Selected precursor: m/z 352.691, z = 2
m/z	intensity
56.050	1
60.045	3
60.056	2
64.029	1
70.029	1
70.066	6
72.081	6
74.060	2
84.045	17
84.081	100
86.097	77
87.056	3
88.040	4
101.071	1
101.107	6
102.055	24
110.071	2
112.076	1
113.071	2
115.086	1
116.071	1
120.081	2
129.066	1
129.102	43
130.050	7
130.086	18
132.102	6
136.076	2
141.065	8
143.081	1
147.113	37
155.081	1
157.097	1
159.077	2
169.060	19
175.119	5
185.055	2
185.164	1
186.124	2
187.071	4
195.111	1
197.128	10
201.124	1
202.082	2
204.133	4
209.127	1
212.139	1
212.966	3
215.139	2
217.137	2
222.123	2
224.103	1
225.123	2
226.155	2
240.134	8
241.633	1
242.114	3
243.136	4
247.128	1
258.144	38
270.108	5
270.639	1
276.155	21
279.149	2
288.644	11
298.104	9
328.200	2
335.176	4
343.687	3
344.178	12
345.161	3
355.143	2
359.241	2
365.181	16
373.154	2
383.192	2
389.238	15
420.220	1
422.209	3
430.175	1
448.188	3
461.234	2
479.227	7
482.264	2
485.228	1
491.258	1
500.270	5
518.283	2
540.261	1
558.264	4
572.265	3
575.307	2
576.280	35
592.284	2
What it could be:
* KPGSMGK (confident)
Mods: none | Elemental formula: C29H53N9O9S | Theoretical neutral mass: 703.3687 Da | Share of listed intensity explained: 44% | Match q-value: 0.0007 | Measured neutral mass: 703.367 Da | Specificity: one end was not made by the enzyme
Peaks accounted for: {"84.081": "K-NH3 immonium", "129.102": "y1-H2O", "147.113": "y1", "576.280": "y6", "130.086": "y1-NH3", "344.178": "parent-NH3++", "288.644": "y6++", "479.227": "y5", "101.107": "a1", "70.066": "P immonium", "204.133": "y2", "335.176": "y3", "558.264": "b6", "242.114": "int PGS", "60.045": "S immonium", "422.209": "y4", "343.687": "parent-H2O++", "186.124": "y2-H2O", "373.154": "int PGSM", "226.155": "b2", "430.175": "int PGSMG", "540.261": "b6-H2O", "209.127": "b2-NH3", "224.103": "int PGS-H2O"}

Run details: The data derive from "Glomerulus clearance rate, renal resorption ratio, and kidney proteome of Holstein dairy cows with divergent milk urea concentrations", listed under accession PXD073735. The analysed material came from Bos taurus. Recorded for this sample: strain: German Holstein; material: kidney cortex and medulla; medium: total mixed ration, 15% crude protein. The proteins had been digested by trypsin. The mass spectrometer used for acquisition was Q Exactive HF.